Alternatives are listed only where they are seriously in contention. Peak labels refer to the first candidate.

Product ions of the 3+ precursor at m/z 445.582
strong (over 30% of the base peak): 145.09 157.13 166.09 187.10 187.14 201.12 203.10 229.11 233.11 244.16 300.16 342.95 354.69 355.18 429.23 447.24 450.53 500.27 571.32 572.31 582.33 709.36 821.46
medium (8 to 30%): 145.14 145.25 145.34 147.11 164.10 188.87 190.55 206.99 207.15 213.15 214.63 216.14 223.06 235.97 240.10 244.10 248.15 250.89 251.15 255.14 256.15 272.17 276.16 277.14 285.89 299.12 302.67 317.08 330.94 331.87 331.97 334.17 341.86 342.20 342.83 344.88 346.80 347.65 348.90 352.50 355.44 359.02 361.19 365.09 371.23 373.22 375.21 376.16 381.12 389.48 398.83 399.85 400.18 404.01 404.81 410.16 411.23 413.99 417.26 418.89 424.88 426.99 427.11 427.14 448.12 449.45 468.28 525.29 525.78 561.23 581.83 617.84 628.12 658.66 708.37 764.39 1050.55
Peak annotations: 272.17 y2 +PR; 371.23 y3 +V; 500.27 y4 +E; 571.32 y5 +A; 708.37 y6 +H; 354.69 y6^2; 821.46 y7 +L; 411.23 y7^2; 525.29 y9^2 +DI; 581.83 y10^2 +L; 255.14 y2-NH3; 145.09 a2
Candidates:
1. TALDILHAEVPR (90%)
Share of listed intensity explained: 19%
Bond coverage: 8 of 11
Measured neutral mass: 1333.724 Da

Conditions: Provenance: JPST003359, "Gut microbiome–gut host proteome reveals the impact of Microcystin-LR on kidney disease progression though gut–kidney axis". The study asks how the cyanotoxin microcystin-LR affects chronic kidney disease progression through the gut–kidney axis, using gut microbiome and gut host proteome profiling. Animals were in four groups: control, microcystin-LR exposure, adenine-induced kidney disease, and adenine plus microcystin-LR, with repeat injections per animal. The sample: treatment: microcystin-LR. Enzymatic digestion was performed using trypsin.